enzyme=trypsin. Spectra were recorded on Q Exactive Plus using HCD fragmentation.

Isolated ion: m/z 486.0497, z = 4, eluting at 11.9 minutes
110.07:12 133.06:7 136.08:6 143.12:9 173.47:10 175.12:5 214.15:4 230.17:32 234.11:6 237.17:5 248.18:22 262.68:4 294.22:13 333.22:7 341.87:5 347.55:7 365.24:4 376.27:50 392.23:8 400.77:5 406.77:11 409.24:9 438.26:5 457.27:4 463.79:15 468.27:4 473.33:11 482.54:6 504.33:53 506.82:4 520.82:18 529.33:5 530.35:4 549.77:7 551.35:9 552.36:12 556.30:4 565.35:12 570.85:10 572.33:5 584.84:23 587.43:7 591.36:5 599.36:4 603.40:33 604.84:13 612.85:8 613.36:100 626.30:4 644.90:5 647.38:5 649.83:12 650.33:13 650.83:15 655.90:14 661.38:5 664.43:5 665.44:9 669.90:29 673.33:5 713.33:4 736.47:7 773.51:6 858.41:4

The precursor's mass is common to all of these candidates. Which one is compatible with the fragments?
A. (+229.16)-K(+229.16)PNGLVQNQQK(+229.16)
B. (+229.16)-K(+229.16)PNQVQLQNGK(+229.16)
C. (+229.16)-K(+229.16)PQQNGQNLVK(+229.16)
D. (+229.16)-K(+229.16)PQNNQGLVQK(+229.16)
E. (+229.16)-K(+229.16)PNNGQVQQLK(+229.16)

D; (+229.16)-K(+229.16)PQNNQGLVQK(+229.16). Looking at matched b and y ions, we get 5 for A, 5 for B, 4 for C, 12 for D and 4 for E.

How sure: secure, 99%
Peaks accounted for: 376.27 = y1 | 504.33 = y2 | 603.40 = y3 | 773.51 = y5 | 587.43 = b1 | 294.22 = b1++ | 406.77 = b3++ | 463.79 = b4++ | 520.82 = b5++ | 584.84 = b6++ | 613.36 = b7++ | 669.90 = b8++ | 604.84 = b7-NH3++ | 661.38 = b8-NH3++ | 230.17 = whole tag